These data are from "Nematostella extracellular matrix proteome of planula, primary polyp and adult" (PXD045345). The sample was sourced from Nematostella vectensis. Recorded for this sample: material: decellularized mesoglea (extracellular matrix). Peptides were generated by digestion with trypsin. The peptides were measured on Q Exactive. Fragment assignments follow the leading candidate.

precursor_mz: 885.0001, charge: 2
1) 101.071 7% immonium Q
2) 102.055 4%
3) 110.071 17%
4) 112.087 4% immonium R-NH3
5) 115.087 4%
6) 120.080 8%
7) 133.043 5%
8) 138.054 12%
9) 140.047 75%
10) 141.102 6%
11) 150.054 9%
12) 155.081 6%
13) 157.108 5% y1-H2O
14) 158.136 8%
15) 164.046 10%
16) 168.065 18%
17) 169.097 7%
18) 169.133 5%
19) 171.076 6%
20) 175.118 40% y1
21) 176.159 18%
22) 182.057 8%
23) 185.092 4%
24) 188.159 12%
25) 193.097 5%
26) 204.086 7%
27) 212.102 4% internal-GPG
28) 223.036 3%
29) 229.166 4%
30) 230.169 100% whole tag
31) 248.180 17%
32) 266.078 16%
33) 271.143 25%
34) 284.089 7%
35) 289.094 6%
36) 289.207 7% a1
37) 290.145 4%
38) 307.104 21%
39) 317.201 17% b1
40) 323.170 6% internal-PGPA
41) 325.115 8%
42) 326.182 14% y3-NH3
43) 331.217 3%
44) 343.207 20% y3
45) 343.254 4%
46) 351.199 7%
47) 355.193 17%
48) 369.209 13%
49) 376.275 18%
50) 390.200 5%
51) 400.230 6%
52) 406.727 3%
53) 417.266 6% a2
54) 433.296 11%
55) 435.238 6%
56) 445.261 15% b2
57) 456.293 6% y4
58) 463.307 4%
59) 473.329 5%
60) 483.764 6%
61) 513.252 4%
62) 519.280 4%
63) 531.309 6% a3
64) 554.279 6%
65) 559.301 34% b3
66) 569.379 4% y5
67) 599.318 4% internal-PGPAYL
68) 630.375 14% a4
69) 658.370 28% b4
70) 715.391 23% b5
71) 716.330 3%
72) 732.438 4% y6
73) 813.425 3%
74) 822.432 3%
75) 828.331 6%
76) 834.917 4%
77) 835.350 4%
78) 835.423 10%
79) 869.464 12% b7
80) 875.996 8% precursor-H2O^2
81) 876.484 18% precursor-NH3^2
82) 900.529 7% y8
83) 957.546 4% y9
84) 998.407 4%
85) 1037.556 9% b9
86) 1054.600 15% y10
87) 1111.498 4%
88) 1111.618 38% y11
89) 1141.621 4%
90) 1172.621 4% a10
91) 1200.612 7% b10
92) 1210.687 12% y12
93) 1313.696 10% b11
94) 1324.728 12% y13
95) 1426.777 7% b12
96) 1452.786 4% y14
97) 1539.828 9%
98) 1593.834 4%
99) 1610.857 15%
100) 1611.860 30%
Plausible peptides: {"[TMT6plex]-SQNVGPGPAYLIPAR": "very high, 99%"}
Modified residues: a TMT 6/10/11-plex tag on the N-terminus
Elemental formula: C77[13C]4H130N21[15N]O22
Explained intensity: 48%
Backbone bonds with an ion: 12 of 14
Organism: Nematostella vectensis
Residues whose order the peaks leave open: P8-A9, P13-A14